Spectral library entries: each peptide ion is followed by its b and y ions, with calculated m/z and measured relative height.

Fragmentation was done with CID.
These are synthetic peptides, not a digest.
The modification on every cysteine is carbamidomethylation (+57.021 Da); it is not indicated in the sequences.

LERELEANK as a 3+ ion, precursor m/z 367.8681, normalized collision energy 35
```
[131.081, 5] = y2++
[147.113, 53] = y1
[200.121, 30] = b3++
[231.121, 5] = y4++
[243.134, 71] = b2
[261.156, 22] = y2
[264.642, 37] = b4++
[287.663, 34] = y5++
[321.184, 125] = b5++
[332.193, 204] = y3
[352.185, 103] = y6++
[385.706, 70] = b6++
[399.235, 20] = b3
[421.224, 55] = b7++
[430.235, 393] = y7++
[461.235, 187] = y4
[494.757, 1000] = y8++
[528.278, 60] = b4
[574.320, 18] = y5
[641.362, 26] = b5
[703.362, 1] = y6
[770.404, 11] = b6
[841.441, 6] = b7
```

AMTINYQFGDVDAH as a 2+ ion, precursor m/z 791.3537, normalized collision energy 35
```
[227.114, 20] = y2
[304.133, 93] = b3
[342.141, 173] = y3
[417.217, 59] = b4
[441.209, 136] = y4
[526.228, 9] = y9++
[531.260, 80] = b5
[556.236, 136] = y5
[583.249, 86] = y10++
[613.258, 658] = y6
[639.791, 107] = y11++
[690.315, 552] = y12++
[694.323, 156] = b6
[755.835, 34] = y13++
[760.326, 1000] = y7
[822.381, 93] = b7
[888.385, 464] = y8
[969.450, 122] = b8
[1026.471, 40] = b9
[1051.448, 708] = y9
[1141.498, 81] = b10
[1165.491, 970] = y10
[1240.567, 128] = b11
[1278.575, 140] = y11
[1355.594, 63] = b12
[1379.623, 89] = y12
[1426.631, 32] = b13
```

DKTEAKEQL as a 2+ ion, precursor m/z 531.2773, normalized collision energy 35
```
[244.129, 301] = b2
[259.153, 28] = y4++
[260.160, 47] = y2
[273.132, 3] = b5++
[337.179, 17] = b6++
[345.177, 147] = b3
[389.203, 41] = y3
[473.764, 837] = y8++
[474.219, 811] = b4
[517.298, 243] = y4
[545.257, 84] = b5
[588.335, 376] = y5
[673.352, 170] = b6
[717.378, 330] = y6
[802.394, 102] = b7
[818.425, 1000] = y7
[930.453, 19] = b8
```

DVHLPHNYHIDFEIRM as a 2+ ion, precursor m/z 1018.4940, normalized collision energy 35
```
[306.159, 8] = y2
[352.162, 215] = b3
[419.243, 81] = y3
[465.246, 165] = b4
[548.286, 18] = y4
[557.265, 3] = b9++
[562.298, 7] = b5
[612.298, 10] = y9++
[669.319, 11] = y10++
[671.320, 8] = b11++
[695.354, 305] = y5
[699.357, 18] = b6
[737.848, 75] = y11++
[744.855, 10] = b12++
[786.375, 188] = y12++
[809.376, 15] = b13++
[810.381, 96] = y6
[813.400, 37] = b7
[842.917, 125] = y13++
[865.918, 12] = b14++
[911.446, 187] = y14++
[923.466, 60] = y7
[943.968, 142] = b15++
[960.981, 416] = y15++
[976.464, 56] = b8
[1060.524, 109] = y8
[1113.522, 35] = b9
[1223.588, 97] = y9
[1226.607, 73] = b10
[1337.631, 87] = y10
[1341.633, 208] = b11
[1474.690, 37] = y11
[1488.702, 18] = b12
[1571.742, 1000] = y12
[1617.745, 55] = b13
[1684.826, 55] = y13
[1730.828, 10] = b14
[1821.885, 1] = y14
[1920.954, 1] = y15
```

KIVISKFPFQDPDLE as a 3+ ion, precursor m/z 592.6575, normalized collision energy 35
```
[242.186, 2] = b2
[261.145, 37] = y2
[271.189, 1] = b5++
[335.237, 12] = b6++
[341.255, 5] = b3
[376.171, 3] = y3
[408.771, 20] = b7++
[454.339, 11] = b4
[457.297, 6] = b8++
[473.224, 14] = y4
[530.831, 19] = b9++
[541.371, 10] = b5
[618.301, 1] = y10++
[652.374, 68] = b11++
[661.817, 2] = y11++
[669.466, 3] = b6
[716.310, 4] = y6
[718.359, 1] = y12++
[758.414, 388] = b13++
[767.893, 3] = y13++
[814.956, 1000] = b14++
[824.435, 9] = y14++
[863.378, 1] = y7
[913.587, 1] = b8
[960.431, 3] = y8
[1060.655, 1] = b9
[1107.499, 2] = y9
[1303.741, 1] = b11
```

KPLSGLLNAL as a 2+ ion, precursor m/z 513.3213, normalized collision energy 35
```
[203.139, 154] = y2
[226.155, 64] = b2
[242.150, 6] = b5++
[317.182, 106] = y3
[339.239, 104] = b3
[355.234, 13] = b7++
[412.255, 126] = b8++
[426.271, 148] = b4
[430.266, 147] = y4
[447.774, 1000] = b9++
[483.293, 46] = b5
[543.350, 12] = y5
[596.377, 207] = b6
[600.372, 25] = y6
[687.404, 51] = y7
[709.461, 443] = b7
[800.488, 66] = y8
[823.504, 402] = b8
[894.541, 426] = b9
[897.540, 11] = y9
```

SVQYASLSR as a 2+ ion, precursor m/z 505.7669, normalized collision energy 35
```
[175.119, 22] = y1
[187.108, 120] = b2
[262.151, 157] = y2
[267.156, 2] = y5++
[315.166, 179] = b3
[375.235, 105] = y3
[412.717, 1000] = y7++
[462.251, 294] = y8++
[462.267, 294] = y4
[478.230, 128] = b4
[533.304, 252] = y5
[549.267, 157] = b5
[636.299, 68] = b6
[696.367, 521] = y6
[749.383, 54] = b7
[824.426, 377] = y7
[836.415, 35] = b8
```

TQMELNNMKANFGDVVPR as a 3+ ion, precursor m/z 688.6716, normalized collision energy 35
```
[230.114, 87] = b2
[235.658, 1] = y4++
[272.172, 25] = y2
[293.171, 3] = y5++
[321.682, 2] = y6++
[361.154, 25] = b3
[371.240, 38] = y3
[395.216, 12] = y7++
[452.238, 8] = y8++
[470.309, 50] = y4
[490.197, 26] = b4
[551.804, 26] = y10++
[581.273, 22] = b10++
[585.336, 49] = y5
[603.281, 30] = b5
[617.324, 32] = y11++
[638.295, 47] = b11++
[642.357, 174] = y6
[674.346, 38] = y12++
[711.829, 51] = b12++
[717.324, 10] = b6
[731.367, 133] = y13++
[740.340, 12] = b13++
[787.909, 147] = y14++
[789.425, 83] = y7
[797.853, 37] = b14++
[831.367, 17] = b7
[847.387, 17] = b15++
[852.430, 223] = y15++
[896.921, 5] = b16++
[903.468, 25] = y8
[917.951, 1000] = y16++
[945.448, 20] = b17++
[962.407, 19] = b8
[974.505, 29] = y9
[1090.502, 5] = b9
[1102.600, 1] = y10
[1161.539, 6] = b10
[1275.582, 2] = b11
[1479.672, 1] = b13
```

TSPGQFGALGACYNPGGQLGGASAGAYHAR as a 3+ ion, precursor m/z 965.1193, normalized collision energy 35
```
[286.140, 5] = b3
[309.161, 12] = y5++
[343.161, 10] = b4
[373.191, 10] = y7++
[383.215, 41] = y3
[416.707, 27] = y8++
[452.225, 29] = y9++
[471.220, 37] = b5
[509.247, 37] = y11++
[546.278, 41] = y4
[617.315, 34] = y5
[618.288, 38] = b6
[629.818, 27] = y13++
[674.337, 154] = y6
[675.310, 57] = b7
[686.839, 24] = y15++
[735.366, 397] = y16++
[745.374, 70] = y7
[746.347, 40] = b8
[792.387, 140] = y17++
[832.406, 114] = y8
[859.431, 183] = b9
[873.919, 121] = y18++
[903.443, 362] = y9
[916.452, 60] = b10
[953.934, 160] = y19++
[960.465, 4] = y10
[987.489, 25] = b11
[989.453, 243] = y20++
[1017.964, 1000] = y21++
[1074.506, 505] = y22++
[1110.024, 120] = y23++
[1130.570, 88] = y12
[1138.535, 806] = y24++
[1147.520, 36] = b12
[1212.069, 810] = y25++
[1258.629, 17] = y13
[1276.098, 106] = y26++
[1304.609, 215] = y27++
[1310.583, 74] = b13
[1315.650, 41] = y14
[1324.601, 15] = b28++
[1353.135, 274] = y28++
[1360.120, 13] = b29++
[1424.626, 136] = b14
[1469.724, 72] = y16
[1521.679, 2] = b15
[1578.701, 22] = b16
[1635.722, 6] = b17
[1876.865, 17] = b19
[1977.898, 4] = y20
```